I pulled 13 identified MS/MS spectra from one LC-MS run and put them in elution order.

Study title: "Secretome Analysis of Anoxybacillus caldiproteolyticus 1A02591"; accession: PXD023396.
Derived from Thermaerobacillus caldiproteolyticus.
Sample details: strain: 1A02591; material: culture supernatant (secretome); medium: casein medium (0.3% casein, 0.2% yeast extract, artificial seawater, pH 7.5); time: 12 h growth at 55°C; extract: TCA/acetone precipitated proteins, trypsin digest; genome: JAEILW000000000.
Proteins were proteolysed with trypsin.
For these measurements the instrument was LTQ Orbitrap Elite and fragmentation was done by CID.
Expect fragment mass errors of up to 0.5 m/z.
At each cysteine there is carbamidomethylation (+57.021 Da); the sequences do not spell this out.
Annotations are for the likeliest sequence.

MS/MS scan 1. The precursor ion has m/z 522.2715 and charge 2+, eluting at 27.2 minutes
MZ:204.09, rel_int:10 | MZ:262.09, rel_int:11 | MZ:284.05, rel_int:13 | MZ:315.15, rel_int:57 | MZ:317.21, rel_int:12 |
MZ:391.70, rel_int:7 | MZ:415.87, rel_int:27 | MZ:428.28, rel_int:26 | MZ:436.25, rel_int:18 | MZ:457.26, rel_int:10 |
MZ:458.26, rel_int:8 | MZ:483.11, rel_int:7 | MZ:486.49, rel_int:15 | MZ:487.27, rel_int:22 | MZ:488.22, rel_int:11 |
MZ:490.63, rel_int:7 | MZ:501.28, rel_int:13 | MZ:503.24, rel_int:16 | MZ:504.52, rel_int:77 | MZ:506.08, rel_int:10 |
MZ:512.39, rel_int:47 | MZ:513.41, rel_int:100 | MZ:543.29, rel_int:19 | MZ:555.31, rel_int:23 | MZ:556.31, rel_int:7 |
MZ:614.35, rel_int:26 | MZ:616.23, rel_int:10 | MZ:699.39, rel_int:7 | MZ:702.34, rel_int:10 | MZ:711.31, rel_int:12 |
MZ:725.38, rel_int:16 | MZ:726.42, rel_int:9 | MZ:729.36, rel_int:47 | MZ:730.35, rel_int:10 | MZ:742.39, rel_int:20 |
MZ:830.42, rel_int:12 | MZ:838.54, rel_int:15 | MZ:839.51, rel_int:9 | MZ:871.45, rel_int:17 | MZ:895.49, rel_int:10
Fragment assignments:
mz,ion
315.15,y3+ +PAK
428.28,y4+ +I
543.29,y5+ +D
614.35,y6+ +A
742.39,y7+ +Q
871.45,y8+ +E
436.25,y8++
501.28,b5+
616.23,b6+ +D
729.36,b7+ +I
725.38,y7-NH3+
284.05,b3-H2O+
483.11,b5-H2O+
711.31,b7-H2O+
513.41,p-H2O++
726.42,y7-NH3+ M+1
730.35,b7+ M+1
Possible peptides:
- ATEQADIPAK - secure, 99%
Termini: one end was not made by the enzyme

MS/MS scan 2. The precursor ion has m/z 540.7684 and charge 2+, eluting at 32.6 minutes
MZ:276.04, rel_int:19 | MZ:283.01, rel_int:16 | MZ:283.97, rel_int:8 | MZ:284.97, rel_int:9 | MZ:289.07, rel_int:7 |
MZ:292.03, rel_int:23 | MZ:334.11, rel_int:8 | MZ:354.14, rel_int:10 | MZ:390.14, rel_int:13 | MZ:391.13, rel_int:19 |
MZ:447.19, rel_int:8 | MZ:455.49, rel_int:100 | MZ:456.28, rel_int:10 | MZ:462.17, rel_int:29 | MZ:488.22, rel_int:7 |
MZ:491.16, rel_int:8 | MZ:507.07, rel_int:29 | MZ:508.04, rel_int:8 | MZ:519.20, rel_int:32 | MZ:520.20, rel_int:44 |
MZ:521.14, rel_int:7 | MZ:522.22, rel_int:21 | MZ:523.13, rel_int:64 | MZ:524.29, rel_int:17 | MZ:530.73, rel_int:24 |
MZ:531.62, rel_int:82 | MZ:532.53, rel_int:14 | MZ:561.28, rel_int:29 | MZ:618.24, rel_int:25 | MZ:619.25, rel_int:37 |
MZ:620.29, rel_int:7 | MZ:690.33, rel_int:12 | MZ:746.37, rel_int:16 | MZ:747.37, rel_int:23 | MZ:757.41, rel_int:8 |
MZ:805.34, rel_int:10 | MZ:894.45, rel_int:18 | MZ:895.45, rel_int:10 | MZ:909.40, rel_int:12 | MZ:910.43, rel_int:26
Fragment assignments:
mz,ion
276.04,y2+ +TR
391.13,y3+ +N(deam)
520.20,y4+ +E
619.25,y5+ +V
747.37,y6+ +Q
910.43,y7+ +Y
455.49,y7++
491.16,y8++ +A
334.11,b3+ +VAY
462.17,b4+ +Q
561.28,b5+ +V
690.33,b6+ +E
805.34,b7+ +N(deam)
531.62,p-H2O++
521.14,y4+ M+1
620.29,y5+ M+1
Possible peptides:
- VAYQVEN(deam)TR - secure, 99%

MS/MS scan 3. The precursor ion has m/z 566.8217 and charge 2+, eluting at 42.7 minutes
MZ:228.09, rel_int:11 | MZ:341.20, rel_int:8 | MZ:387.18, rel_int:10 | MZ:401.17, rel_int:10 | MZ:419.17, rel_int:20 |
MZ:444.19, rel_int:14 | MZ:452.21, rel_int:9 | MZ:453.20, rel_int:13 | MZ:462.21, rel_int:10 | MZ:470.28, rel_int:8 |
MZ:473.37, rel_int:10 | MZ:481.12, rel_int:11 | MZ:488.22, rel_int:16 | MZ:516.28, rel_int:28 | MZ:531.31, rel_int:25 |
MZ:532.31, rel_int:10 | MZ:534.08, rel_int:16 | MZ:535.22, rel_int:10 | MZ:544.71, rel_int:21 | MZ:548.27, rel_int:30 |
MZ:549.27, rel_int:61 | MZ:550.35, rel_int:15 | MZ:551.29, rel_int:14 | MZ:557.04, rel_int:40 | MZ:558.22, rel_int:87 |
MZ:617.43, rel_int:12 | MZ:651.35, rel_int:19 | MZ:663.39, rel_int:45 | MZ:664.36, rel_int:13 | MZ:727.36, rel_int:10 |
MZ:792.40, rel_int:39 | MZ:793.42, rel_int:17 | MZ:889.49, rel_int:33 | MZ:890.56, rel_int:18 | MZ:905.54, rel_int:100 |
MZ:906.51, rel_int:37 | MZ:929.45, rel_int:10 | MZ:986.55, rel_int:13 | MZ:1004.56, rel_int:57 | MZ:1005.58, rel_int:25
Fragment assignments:
mz,ion
419.17,y4+
516.28,y5+ +P
663.39,y6+ +F
792.40,y7+ +E
905.54,y8+ +I
1004.56,y9+ +V
228.09,b2+ +KV
341.20,b3+ +I
470.28,b4+ +E
617.43,b5+ +F
986.55,b9+
401.17,y4-H2O+
452.21,b4-H2O+
453.20,b4-NH3+ or y8++
558.22,p-H2O++
664.36,y6+ M+1
793.42,y7+ M+1
906.51,y8+ M+1
1005.58,y9+ M+1
Possible peptides:
- KVIEFPNSAK - secure, 99%
Termini: one end was not made by the enzyme

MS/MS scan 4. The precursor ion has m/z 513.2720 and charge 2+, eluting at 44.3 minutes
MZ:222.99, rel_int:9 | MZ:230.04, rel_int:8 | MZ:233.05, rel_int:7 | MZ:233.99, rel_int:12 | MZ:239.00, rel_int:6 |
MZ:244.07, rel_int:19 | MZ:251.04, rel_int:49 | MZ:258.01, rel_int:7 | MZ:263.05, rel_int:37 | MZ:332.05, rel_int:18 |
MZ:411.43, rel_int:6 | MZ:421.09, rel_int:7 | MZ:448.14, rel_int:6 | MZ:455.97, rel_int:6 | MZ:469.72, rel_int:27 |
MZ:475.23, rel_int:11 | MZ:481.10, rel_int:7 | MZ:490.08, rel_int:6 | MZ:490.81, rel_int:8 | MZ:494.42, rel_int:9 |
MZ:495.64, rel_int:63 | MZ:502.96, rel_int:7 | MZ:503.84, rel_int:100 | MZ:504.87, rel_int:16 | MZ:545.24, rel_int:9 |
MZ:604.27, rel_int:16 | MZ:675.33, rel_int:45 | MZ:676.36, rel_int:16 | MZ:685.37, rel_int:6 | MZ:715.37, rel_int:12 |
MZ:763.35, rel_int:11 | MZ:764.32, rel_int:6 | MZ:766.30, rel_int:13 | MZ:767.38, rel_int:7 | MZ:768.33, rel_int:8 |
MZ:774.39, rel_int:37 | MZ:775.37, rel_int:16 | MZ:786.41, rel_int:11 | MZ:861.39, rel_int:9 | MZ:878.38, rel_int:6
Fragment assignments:
mz,ion
475.23,y4+
604.27,y5+ +E
675.33,y6+ +A
774.39,y7+ +V
861.39,y8+ +S
251.04,b2+ +YS
421.09,b4+ +VA
878.38,b8+
258.01,y2-NH3+
233.05,b2-H2O+
233.99,b2-NH3+
332.05,b3-H2O+
222.99,a2+
503.84,p-H2O++
676.36,y6+ M+1
775.37,y7+ M+1
Possible peptides:
- YSVAESLQK with an M+1 precursor - secure, 99%

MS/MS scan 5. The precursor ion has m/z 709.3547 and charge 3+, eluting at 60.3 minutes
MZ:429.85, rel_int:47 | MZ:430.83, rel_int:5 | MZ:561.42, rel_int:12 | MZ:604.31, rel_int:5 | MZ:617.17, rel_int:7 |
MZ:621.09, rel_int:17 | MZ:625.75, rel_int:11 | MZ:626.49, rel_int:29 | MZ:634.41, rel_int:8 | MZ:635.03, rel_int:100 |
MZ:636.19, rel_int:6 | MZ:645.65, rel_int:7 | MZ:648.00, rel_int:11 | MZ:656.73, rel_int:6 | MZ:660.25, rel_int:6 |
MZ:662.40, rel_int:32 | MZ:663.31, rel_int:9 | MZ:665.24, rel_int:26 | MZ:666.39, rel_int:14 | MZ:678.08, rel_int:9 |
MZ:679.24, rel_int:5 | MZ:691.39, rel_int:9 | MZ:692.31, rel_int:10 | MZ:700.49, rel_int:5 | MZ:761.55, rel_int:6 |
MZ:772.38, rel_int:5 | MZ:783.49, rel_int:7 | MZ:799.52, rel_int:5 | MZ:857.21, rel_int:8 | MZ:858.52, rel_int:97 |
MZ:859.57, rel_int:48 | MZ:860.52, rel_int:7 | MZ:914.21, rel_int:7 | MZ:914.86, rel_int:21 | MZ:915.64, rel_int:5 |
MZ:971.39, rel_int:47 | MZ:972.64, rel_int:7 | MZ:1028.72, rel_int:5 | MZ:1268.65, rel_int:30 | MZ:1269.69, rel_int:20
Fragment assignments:
mz,ion
561.42,y5+
662.40,y6+ +T
761.55,y7+ +V
858.52,y8+ +P
429.85,y8++
1028.72,y10+ +GI
678.08,y13++ +PNN(deam)
799.52,y15++ +SR
857.21,y16++ +D
914.86,y17++ +D
971.39,y18++ +L
648.00,y18+++
772.38,b7+
1268.65,b12+
635.03,b12++
783.49,b15++ +PVT
625.75,b12-H2O++
663.31,y6+ M+1
859.57,y8+ M+1
1269.69,b12+ M+1
Possible peptides:
- GQLDDSRPNN(deam)GIPVTGESIR - probable, 85%
- GQLDDSRPN(deam)NGIPVTGESIR - outside chance, 10%
Too few site-determining ions to place the modification firmly.

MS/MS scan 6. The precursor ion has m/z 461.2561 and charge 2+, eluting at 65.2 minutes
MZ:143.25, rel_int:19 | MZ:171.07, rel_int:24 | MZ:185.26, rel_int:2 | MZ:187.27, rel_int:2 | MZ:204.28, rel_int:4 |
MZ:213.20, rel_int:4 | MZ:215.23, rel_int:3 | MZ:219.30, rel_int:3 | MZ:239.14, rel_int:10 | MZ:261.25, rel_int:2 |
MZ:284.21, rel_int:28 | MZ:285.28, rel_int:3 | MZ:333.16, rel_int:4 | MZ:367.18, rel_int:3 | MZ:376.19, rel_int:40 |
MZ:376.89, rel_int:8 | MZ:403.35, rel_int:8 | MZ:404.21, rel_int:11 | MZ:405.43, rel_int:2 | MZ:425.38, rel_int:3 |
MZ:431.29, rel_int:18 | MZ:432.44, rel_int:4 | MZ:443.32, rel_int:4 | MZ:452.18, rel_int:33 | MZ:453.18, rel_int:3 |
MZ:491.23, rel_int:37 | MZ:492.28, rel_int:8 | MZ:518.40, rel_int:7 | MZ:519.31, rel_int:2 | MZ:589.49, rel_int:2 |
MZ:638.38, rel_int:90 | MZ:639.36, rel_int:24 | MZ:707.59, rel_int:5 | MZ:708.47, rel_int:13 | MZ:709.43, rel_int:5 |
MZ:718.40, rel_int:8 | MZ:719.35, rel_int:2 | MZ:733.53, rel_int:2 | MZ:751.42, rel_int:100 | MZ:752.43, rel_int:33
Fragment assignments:
mz,ion
204.28,y2+ +GK
333.16,y3+ +E
404.21,y4+ +A
491.23,y5+ +S
638.38,y6+ +F
751.42,y7+ +L
376.19,y7++
171.07,b2+ +GI
284.21,b3+ +L
431.29,b4+ +F
518.40,b5+ +S
589.49,b6+ +A
718.40,b7+ +E
143.25,a2+
403.35,a4+
452.18,p-H2O++
432.44,b4+ M+1
492.28,y5+ M+1
519.31,b5+ M+1
639.36,y6+ M+1
719.35,b7+ M+1
752.43,y7+ M+1
Possible peptides:
- GILFSAEGK - secure, 99%
Termini: one end was not made by the enzyme

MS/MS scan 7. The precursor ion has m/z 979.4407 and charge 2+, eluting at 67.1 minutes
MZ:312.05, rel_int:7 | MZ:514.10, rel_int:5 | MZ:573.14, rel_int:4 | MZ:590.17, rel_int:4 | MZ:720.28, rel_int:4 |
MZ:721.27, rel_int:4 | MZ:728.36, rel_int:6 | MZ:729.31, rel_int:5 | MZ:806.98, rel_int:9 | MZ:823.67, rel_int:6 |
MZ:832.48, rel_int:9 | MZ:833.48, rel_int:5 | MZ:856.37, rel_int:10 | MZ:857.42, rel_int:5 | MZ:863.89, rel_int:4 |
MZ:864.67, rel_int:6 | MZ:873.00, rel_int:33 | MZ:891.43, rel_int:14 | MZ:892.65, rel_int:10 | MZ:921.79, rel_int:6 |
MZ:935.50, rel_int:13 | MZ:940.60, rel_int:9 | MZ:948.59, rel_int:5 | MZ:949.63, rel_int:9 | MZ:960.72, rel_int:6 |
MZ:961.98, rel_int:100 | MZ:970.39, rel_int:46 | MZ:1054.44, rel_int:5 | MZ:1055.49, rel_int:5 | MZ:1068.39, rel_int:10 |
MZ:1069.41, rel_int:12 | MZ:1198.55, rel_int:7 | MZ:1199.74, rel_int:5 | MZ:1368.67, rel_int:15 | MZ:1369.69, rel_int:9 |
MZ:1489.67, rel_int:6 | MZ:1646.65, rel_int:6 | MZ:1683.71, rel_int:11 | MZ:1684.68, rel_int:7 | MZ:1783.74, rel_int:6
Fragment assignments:
mz,ion
312.05,y2+ +HR
514.10,y4+ +SD
728.36,y6+ +TL
856.37,y7+ +Q
1069.41,y9+ +NV
1198.55,y10+ +E
1368.67,y12+ +GI
590.17,b5+
1646.65,b15+
1783.74,b16+ +H
573.14,b5-NH3+
970.39,p-H2O++
857.42,y7+ M+1
1199.74,y10+ M+1
1369.69,y12+ M+1
Possible peptides:
- WCGAN(deam)GIENVQTLSDHR - probable, 95%

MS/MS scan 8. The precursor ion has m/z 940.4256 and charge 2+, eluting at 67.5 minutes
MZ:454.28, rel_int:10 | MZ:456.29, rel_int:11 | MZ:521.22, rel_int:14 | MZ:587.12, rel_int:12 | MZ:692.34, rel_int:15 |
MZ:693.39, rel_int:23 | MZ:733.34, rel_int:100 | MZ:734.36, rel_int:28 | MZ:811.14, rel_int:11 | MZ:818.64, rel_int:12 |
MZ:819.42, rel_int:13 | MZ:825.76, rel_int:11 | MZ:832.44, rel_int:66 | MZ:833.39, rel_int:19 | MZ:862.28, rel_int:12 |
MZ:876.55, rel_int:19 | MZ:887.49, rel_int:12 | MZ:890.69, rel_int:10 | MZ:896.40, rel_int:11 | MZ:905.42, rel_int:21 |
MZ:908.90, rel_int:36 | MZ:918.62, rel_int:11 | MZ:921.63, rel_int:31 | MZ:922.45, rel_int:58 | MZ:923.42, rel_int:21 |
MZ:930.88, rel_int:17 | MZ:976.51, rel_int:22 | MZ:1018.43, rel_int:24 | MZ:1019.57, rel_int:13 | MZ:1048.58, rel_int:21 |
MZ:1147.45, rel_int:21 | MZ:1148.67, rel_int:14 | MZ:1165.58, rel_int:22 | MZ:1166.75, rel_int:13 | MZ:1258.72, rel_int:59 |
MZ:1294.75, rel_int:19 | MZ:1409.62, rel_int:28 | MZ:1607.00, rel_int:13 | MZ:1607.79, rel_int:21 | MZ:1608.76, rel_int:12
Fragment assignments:
mz,ion
521.22,y4+
733.34,y6+ +PD
832.44,y7+ +V
1018.43,y9+ +AD
1165.58,y10+ +F
1294.75,y11+ +E
1409.62,y12+ +N(deam)
876.55,y15++ +DNI
862.28,b8+
1147.45,b11+ +ADV
454.28,b5-NH3+
734.36,y6+ M+1
833.39,y7+ M+1
1019.57,y9+ M+1
1166.75,y10+ M+1
Possible peptides:
- AGDNIN(deam)EFADVPDDKMK - probable, 90%
- AGDN(deam)INEFADVPDDKMK - outside chance, 5%
Too few site-determining ions to place the modification firmly.

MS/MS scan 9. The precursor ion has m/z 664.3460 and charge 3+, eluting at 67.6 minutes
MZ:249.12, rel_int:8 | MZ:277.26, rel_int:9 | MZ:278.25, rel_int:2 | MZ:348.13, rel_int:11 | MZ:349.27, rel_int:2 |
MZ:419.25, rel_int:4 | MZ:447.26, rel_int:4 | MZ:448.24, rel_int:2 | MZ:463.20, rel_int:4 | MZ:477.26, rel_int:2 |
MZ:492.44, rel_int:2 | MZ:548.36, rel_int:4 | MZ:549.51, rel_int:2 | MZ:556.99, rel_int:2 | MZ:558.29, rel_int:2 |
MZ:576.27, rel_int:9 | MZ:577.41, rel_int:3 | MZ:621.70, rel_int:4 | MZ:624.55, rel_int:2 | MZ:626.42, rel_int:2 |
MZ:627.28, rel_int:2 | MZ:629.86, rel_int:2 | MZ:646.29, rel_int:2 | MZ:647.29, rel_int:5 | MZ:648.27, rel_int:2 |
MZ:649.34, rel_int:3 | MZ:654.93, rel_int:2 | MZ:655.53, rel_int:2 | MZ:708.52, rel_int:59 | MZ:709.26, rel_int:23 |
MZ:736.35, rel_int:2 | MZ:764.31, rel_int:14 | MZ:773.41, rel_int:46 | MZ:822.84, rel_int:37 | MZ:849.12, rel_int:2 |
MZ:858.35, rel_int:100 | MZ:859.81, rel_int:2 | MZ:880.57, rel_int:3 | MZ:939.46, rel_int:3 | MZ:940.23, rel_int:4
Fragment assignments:
mz,ion
649.34,y7+
736.35,y8+ +S
708.52,y15++
822.84,y17++ +VE
858.35,y18++ +A
939.46,y19++ +Y
277.26,b2+ +IY
348.13,b3+ +A
447.26,b4+ +V
576.27,b5+ +E
249.12,a2+
419.25,a4+
764.31,y16-NH3++ or y16-H2O++
577.41,b5+ M+1
Possible peptides:
- IYAVEPADSPVLSGGKPGPH - secure, 99%
Termini: one end was not made by the enzyme

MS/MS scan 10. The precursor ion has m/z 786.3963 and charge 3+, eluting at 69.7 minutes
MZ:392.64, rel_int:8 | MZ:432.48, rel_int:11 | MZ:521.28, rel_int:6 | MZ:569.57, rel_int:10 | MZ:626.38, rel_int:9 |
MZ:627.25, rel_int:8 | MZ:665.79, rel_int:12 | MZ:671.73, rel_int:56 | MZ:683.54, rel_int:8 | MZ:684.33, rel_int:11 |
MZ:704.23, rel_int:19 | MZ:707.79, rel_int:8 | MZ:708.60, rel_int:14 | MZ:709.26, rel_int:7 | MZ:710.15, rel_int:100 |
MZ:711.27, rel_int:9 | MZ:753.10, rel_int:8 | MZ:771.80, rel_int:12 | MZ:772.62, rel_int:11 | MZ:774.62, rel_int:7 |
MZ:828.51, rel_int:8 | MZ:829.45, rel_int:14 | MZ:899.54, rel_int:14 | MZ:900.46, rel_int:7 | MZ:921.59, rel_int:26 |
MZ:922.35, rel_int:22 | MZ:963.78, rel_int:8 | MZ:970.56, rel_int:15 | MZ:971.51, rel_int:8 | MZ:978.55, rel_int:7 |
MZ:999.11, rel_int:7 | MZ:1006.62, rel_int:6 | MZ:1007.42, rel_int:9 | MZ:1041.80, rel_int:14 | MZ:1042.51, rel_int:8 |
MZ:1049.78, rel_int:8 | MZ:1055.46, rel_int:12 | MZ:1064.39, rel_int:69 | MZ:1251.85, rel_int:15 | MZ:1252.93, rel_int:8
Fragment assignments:
mz,ion
432.48,y4+
569.57,y5+ +H
683.54,y6+ +N
899.54,y8+ +DT
970.56,y9+ +A
1041.80,y10+ +A
1251.85,y12+ +PL
626.38,y12++
828.51,y15++ +IKY
921.59,y17++ +GE
1006.62,y19++ +GL
671.73,y19+++
1064.39,y20++ +N(deam)
710.15,y20+++
753.10,y21+++ +E
963.78,b18++
999.11,b19++ +A
1055.46,y20-H2O++
684.33,b7-H2O+
900.46,y8+ M+1
971.51,y9+ M+1
1252.93,y12+ M+1
Possible peptides:
- TEN(deam)GLGEIKYPLAADTNHAVSR - probable, 90%

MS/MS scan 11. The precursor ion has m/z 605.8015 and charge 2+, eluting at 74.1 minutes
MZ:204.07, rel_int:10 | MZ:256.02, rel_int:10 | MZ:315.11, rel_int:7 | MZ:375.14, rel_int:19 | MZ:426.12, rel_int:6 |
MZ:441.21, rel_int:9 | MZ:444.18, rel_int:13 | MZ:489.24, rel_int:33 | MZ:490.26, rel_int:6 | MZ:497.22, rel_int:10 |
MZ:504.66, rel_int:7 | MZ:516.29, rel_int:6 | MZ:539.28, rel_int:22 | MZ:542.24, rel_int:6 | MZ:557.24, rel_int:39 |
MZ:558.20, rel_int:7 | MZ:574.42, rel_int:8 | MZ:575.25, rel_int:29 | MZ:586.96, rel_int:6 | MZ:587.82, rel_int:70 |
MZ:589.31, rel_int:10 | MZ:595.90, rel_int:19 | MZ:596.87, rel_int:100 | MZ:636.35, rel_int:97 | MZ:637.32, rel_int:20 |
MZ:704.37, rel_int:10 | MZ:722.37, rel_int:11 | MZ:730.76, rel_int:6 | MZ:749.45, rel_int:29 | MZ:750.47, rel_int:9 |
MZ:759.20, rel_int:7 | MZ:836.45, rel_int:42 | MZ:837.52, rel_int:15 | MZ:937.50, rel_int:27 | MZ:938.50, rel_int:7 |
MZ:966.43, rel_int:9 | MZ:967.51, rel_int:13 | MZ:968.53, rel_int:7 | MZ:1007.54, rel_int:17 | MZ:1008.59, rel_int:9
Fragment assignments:
mz,ion
204.07,y2+ +GK
489.24,y5+ +N(deam)GI
636.35,y6+ +F
749.45,y7+ +I
836.45,y8+ +S
937.50,y9+ +T
1008.59,y10+ +A
375.14,b4+
575.25,b6+ +SI
722.37,b7+ +F
1007.54,b10+ +N(deam)GI
539.28,y11-H2O++
256.02,b3-H2O+
444.18,b5-H2O+
557.24,b6-H2O+
704.37,b7-H2O+
596.87,p-H2O++
490.26,y5+ M+1
558.20,b6-H2O+ M+1
637.32,y6+ M+1
750.47,y7+ M+1
837.52,y8+ M+1
938.50,y9+ M+1
Possible peptides:
- DSATSIFN(deam)GIGK - secure, 98%

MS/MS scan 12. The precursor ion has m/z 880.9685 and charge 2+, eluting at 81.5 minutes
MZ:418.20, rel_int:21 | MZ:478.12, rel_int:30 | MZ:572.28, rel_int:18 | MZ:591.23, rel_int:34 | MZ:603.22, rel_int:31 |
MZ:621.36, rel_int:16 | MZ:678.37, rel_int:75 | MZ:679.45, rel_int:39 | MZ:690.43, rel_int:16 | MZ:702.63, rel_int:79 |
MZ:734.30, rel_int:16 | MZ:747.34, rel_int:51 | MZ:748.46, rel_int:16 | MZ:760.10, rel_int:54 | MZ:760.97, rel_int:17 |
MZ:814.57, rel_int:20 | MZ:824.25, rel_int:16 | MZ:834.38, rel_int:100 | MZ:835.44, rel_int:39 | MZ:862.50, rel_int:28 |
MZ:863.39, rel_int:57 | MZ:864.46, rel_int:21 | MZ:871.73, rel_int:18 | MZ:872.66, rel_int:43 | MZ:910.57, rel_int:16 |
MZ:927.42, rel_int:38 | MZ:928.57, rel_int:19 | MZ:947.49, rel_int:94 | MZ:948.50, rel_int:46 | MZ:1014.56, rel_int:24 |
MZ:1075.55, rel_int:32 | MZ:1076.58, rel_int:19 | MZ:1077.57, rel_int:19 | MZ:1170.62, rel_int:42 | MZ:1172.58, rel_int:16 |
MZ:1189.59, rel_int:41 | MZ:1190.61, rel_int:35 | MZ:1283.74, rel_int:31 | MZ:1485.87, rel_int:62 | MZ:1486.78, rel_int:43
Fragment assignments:
mz,ion
478.12,y4+
591.23,y5+ +L
690.43,y6+ +V
747.34,y7+ +G
834.38,y8+ +S
418.20,y8++
947.49,y9+ +L
1075.55,y10+ +K
1189.59,y11+ +N
702.63,y13++ +TL
760.10,y14++ +D
824.25,y15++ +E
572.28,b5+
814.57,b7+ +NK
927.42,b8+ +L
1014.56,b9+ +S
1170.62,b11+ +GV
1283.74,b12+ +L
1485.87,b14+ +SD
1172.58,y11-NH3+
910.57,b8-NH3+
871.73,p-H2O++
748.46,y7+ M+1
835.44,y8+ M+1
928.57,b8+ M+1
948.50,y9+ M+1
1076.58,y10+ M+1
1190.61,y11+ M+1
1486.78,b14+ M+1
Possible peptides:
- LEDTLNKLSGVLSDEK - secure, 99%
Termini: one end was not made by the enzyme

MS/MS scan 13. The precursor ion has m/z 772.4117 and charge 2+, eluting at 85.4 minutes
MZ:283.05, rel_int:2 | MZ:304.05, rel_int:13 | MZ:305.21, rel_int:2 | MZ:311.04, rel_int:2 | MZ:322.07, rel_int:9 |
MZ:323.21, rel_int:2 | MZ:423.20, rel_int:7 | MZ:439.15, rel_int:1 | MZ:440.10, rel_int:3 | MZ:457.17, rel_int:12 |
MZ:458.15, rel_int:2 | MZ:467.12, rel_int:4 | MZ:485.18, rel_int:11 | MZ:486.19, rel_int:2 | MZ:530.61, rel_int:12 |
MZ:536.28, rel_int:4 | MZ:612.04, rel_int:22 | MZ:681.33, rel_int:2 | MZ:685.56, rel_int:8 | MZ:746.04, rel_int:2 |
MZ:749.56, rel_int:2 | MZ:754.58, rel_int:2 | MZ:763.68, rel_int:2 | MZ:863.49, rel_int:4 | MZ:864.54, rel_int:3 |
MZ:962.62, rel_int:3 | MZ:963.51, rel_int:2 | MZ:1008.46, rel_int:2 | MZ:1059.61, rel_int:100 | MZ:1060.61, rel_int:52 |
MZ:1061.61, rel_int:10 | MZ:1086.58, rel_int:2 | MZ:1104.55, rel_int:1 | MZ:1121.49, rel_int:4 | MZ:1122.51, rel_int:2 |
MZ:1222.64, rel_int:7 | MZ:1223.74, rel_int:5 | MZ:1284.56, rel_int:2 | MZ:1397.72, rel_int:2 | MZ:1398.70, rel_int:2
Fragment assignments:
mz,ion
423.20,y3+ +YLK
536.28,y4+ +I
749.56,y6+ +NV
863.49,y7+ +N
962.62,y8+ +V
1059.61,y9+ +P
530.61,y9++
1222.64,y10+ +Y
612.04,y10++
685.56,y11++ +F
322.07,b3+ +SSF
485.18,b4+ +Y
681.33,b6+ +PV
1008.46,b9+ +NNV
1121.49,b10+ +I
1284.56,b11+ +Y
1397.72,b12+ +L
304.05,b3-H2O+
467.12,b4-H2O+
1104.55,b10-NH3+
457.17,a4+
486.19,b4+ M+1
1060.61,y9+ M+1
1122.51,b10+ M+1
1223.74,y10+ M+1
1398.70,b12+ M+1
Possible peptides:
- SSFYPVNNVIYLK - secure, 99%
Termini: one end was not made by the enzyme